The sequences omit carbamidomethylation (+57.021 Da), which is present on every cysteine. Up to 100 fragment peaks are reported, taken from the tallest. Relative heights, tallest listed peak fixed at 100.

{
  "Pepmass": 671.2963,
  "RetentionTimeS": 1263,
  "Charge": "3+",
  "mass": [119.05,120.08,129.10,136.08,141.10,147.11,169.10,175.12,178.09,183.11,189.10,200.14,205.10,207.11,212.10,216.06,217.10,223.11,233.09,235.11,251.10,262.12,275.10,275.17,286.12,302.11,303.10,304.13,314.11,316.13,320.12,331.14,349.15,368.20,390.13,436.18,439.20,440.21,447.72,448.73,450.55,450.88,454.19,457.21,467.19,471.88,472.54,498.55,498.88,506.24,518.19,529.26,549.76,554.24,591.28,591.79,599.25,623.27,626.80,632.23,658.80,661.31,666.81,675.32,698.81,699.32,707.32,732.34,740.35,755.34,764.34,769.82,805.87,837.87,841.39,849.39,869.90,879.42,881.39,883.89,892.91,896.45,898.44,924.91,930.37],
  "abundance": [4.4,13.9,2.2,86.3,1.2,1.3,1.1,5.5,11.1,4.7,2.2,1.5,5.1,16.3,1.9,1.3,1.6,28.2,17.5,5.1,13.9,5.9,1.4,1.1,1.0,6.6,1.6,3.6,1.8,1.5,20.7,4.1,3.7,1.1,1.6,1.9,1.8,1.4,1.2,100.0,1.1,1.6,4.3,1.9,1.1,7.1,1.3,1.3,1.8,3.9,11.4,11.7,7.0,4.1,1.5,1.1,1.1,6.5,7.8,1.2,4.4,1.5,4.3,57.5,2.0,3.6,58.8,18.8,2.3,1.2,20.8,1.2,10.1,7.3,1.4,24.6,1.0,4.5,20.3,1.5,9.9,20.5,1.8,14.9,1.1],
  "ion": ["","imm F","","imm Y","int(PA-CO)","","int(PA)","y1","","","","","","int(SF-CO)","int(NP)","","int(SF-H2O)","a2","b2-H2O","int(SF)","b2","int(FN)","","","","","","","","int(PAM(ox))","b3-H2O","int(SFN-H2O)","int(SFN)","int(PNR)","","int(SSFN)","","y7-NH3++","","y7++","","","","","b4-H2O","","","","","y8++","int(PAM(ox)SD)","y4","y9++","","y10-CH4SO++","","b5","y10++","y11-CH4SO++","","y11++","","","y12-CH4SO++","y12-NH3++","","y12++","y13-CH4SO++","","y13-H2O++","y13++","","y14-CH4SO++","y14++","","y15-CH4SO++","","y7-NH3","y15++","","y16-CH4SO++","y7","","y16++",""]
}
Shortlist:
#1 YSSFNPAM(ox)SDPNRPPCR 99%
PTMs: oxidation on M8 | Calculated mass: 2010.8676 Da | Precursor mass error: -0.3 ppm | Bond coverage: 12 of 16 | Taxon: Homo sapiens | Neutral mass: 2010.867 Da | Order not shown by the fragments: P11-R13, P14-C16

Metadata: The specimen is from Homo sapiens. The sample: material: urine; clinical group: healthy; extract: protein fraction (ultrafiltration retentate, digested); fraction: fraction 6; method: LC-MS/MS, Q Exactive. Acquired with HCD fragmentation.